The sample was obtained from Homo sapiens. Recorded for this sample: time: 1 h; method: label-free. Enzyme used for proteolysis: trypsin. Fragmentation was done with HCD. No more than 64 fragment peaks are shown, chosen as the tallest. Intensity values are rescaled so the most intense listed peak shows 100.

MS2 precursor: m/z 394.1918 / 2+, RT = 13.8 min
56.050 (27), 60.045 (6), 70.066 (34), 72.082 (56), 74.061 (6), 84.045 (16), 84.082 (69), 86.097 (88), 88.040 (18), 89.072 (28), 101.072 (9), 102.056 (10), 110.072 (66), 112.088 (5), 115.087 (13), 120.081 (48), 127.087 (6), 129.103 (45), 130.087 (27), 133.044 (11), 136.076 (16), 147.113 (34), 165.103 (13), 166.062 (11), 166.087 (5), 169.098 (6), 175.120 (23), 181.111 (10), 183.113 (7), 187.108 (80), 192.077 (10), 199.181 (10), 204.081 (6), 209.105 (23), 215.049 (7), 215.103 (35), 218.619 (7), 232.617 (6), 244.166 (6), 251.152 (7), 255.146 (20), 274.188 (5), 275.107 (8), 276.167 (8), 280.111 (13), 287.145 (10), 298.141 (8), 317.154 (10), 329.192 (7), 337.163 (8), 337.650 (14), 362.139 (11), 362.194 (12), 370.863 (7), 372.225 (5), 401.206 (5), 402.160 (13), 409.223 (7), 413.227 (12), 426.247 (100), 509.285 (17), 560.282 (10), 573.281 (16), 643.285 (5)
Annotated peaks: 175.120 -> y1 +R; 329.192 -> y3 +GP; 426.247 -> y4 +P; 573.281 -> y5 +M[Oxidation]; 287.145 -> y5++; 215.103 -> b2 +DV; 362.139 -> b3 +M[Oxidation]; 255.146 -> y2-NH3; 409.223 -> y4-NH3; 509.285 -> y5-CH4SO; 298.141 -> b3-CH4SO; 88.040 -> a1; 187.108 -> a2; 362.194 -> p-CH4SO++; 70.066 -> P immonium; 72.082 -> V immonium; 112.088 -> R-NH3 immonium
Hits: {"DVM[Oxidation]PGPR": "95%"}
Modified residues: oxidation on M3 | Chemical formula: C32H54N10O11S | Mass error: -0.5 ppm | Matched intensity: 37% | Cleavages seen: 4 of 6 | Source protein: Adhesion G protein-coupled receptor E5 (ADGRE5, P48960) | Protein positions: 484-490 | Measured neutral mass: 786.369 Da | Order not shown by the fragments: D1-V2, G5-P6